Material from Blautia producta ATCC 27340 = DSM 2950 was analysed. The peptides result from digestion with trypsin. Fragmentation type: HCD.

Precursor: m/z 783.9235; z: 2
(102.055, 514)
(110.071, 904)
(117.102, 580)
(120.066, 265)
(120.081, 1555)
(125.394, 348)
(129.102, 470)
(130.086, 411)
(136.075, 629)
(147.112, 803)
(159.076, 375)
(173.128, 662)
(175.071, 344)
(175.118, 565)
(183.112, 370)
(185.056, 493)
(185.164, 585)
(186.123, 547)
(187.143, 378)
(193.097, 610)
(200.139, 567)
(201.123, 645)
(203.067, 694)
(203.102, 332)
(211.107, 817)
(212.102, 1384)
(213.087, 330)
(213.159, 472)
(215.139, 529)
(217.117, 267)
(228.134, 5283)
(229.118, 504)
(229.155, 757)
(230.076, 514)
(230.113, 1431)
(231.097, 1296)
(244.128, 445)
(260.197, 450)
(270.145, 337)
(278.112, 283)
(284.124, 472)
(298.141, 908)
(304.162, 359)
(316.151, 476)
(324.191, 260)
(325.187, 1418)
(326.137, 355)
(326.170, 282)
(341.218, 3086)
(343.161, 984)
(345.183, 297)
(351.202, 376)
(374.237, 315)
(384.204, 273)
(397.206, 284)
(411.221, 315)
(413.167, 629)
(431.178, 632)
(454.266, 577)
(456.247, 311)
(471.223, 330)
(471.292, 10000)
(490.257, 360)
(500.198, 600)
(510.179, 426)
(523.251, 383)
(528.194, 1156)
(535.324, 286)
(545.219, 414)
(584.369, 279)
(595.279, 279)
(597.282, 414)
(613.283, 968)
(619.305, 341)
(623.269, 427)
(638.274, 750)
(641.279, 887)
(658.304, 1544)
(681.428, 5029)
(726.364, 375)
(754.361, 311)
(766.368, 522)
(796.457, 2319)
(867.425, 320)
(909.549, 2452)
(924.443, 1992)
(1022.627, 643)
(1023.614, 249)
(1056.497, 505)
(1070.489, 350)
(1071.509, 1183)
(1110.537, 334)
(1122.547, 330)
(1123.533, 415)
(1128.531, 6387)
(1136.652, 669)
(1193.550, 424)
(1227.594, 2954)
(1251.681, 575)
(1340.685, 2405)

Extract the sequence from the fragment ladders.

With a charge of 2+, the precursor at m/z 783.9235 amounts to 1565.832 Da as a neutral molecule.

y ladder from the C-terminus, baseline water + proton = 19.018:
y1 147.112: +128.094 = K
y2 260.197: +113.085 = L/I
y3 374.237: +114.040 = N
y4 471.292: +97.055 = P
y5 584.369: +113.077 = L/I
y6 681.428: +97.059 = P
y7 796.457: +115.029 = D
y8 909.549: +113.092 = L/I
y9 1022.627: +113.078 = L/I
y10 1136.652: +114.025 = N
y11 1251.681: +115.029 = D
From the last y ion up to MH+: 315.16 = an open gap

The b series is read from the N-terminus and starts from a proton (1.007):
b2 203.067: +202.060 = tentatively A + M, or C + V, or D + S, order unknown
b3 316.151: +113.084 = L/I
b4 431.178: +115.027 = D
b5 545.219: +114.041 = N
b6 658.304: +113.085 = L/I

Partial sequence: {202.060}LDNLLDPLPNLK. Each L may be isoleucine.

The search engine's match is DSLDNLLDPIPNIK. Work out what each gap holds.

Gap 202.060 -> DS (202.059)
The peptide's calculated mass is 1565.830 Da.

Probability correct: 99%
Peak assignments: y1 (147.112) | y2 (260.197) | y3 (374.237) | y4 (471.292) | y5 (584.369) | y6 (681.428) | y7 (796.457) | y8 (909.549) | y9 (1022.627) | y10 (1136.652) | y11 (1251.681) | b2 (203.067) | b3 (316.151) | b4 (431.178) | b5 (545.219) | b6 (658.304) | y1-H2O (129.102) | y1-NH3 (130.086) | y4-NH3 (454.266) | b2-H2O (185.056) | b3-H2O (298.141) | b4-H2O (413.167) | b5-NH3 (528.194) | b6-NH3 (641.279) | b7-NH3 (754.361) | a2 (175.071) | int. IPN (325.187) | int. LDP (326.170) | int. LDN (343.161) | int. LDNL (456.247) | int. PIPNI (535.324)
Likely also present: VQLVGFGTFEVSER [z=2] - y1 (175.118) | b2 (228.134) | y2 (304.162) | b3 (341.218) | y5 (619.305) | y6 (766.368) | y7 (867.425) | y8 (924.443) | y9 (1071.509) | y10 (1128.531) | y11 (1227.594) | y12 (1340.685)